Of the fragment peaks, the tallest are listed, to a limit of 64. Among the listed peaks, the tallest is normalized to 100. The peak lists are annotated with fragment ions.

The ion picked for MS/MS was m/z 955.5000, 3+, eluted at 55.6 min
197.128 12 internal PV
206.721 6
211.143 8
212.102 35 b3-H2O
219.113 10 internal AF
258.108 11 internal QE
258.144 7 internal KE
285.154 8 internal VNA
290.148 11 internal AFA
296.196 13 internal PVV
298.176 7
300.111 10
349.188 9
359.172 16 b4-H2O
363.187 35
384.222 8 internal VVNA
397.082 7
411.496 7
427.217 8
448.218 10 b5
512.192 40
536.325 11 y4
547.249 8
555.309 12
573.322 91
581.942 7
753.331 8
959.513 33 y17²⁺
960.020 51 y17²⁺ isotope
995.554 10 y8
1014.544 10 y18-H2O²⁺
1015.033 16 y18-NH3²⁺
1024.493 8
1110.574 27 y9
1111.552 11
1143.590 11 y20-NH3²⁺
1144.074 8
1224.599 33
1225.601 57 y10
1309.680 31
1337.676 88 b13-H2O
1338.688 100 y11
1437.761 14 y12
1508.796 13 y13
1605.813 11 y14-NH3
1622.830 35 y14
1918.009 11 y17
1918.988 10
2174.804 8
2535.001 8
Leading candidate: ASAFALQEQPVVNAVIDDTTKEVVYR at M+1 (high, 90%)
Modifications: none
Formula: C127H203N33O42
Cleavages seen: 10 of 25
Measured neutral mass: 2863.478 Da (M+1 peak)

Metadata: The material is from Homo sapiens. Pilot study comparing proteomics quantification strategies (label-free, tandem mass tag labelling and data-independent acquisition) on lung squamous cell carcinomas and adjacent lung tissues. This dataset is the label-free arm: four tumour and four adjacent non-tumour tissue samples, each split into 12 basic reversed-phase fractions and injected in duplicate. Cleavage enzyme: trypsin. Ion dissociation was performed by HCD.